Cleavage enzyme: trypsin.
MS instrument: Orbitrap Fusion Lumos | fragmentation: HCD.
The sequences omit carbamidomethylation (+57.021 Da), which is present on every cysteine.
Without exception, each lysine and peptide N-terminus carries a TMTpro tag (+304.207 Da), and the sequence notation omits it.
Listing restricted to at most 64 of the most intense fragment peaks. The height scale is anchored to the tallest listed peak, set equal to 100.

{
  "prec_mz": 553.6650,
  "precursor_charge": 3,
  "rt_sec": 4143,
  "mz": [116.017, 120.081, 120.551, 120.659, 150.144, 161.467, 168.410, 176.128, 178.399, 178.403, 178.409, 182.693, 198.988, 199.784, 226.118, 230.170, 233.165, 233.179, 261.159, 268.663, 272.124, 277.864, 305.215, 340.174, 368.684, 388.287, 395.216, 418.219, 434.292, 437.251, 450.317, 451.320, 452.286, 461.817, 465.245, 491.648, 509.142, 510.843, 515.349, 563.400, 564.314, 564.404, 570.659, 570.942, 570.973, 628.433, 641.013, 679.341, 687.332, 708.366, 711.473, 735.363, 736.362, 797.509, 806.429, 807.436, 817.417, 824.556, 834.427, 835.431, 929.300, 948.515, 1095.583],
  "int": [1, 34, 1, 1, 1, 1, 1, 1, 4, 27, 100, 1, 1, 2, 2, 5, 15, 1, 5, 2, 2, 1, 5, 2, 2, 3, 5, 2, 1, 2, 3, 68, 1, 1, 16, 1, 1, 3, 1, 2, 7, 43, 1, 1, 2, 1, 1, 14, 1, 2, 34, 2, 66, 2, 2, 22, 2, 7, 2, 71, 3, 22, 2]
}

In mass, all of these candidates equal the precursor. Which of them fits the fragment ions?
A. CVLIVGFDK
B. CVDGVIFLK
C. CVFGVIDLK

B
For the b and y ions, the match counts are 3 for A, 11 for B and 5 for C.

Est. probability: 99%
Peak assignments:
- 835.43: b5
- 451.32: y1
- 736.36: b4
- 564.40: y2
- 120.08: Imm-F
- 711.47: y3
- 807.44: a5
- 948.52: b6
- 465.25: b1
- 233.17: int. IF-CO
- 679.34: b3
- 824.56: y4
- 564.31: b2
- 261.16: int. IF
- 305.22: cleaved tag
- 708.37: a4
- 817.42: b5-H2O
- 1095.58: b7
- 437.25: a1
- 272.12: int. VDG
- 434.29: y1-NH3